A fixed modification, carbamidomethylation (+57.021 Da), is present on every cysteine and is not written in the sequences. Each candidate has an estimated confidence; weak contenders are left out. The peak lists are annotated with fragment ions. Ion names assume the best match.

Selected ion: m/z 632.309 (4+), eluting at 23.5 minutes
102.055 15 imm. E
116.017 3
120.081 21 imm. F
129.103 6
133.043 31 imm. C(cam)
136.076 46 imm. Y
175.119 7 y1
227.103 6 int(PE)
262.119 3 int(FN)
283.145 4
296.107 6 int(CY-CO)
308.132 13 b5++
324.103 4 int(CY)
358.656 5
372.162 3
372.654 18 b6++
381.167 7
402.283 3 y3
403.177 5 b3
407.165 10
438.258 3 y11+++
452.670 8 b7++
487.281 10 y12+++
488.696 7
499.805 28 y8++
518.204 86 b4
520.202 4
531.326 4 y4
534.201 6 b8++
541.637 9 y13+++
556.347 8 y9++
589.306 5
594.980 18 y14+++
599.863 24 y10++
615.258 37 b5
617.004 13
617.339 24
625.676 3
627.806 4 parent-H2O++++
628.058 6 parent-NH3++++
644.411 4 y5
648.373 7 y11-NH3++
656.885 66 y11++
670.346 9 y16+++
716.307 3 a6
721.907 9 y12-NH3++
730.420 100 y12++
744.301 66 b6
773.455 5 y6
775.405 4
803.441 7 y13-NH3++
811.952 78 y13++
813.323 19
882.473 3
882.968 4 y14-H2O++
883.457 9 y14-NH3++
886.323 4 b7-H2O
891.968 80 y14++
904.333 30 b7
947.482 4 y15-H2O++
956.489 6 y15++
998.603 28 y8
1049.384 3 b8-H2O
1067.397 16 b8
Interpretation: RMDDPECYFNSLPKELEVKR
Conf.: 0.99
Also possible: none
Molecular formula: C109H172N30O35S2
Share of listed intensity explained: 89%
Backbone bonds with an ion: 15 of 19
Measured neutral mass: 2525.207 Da
Order not shown by the fragments: R1-D3, P13-K14, V18-K19

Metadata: Source species: Homo sapiens. Experimental condition: clinical group: histologically normal; time: fetal; material: ovary; extract: basic reversed-phase peptide fractionation; method: basic reversed-phase fractionation, LTQ Orbitrap Velos; fraction: 24. The digestion used trypsin. Fragmentation by HCD.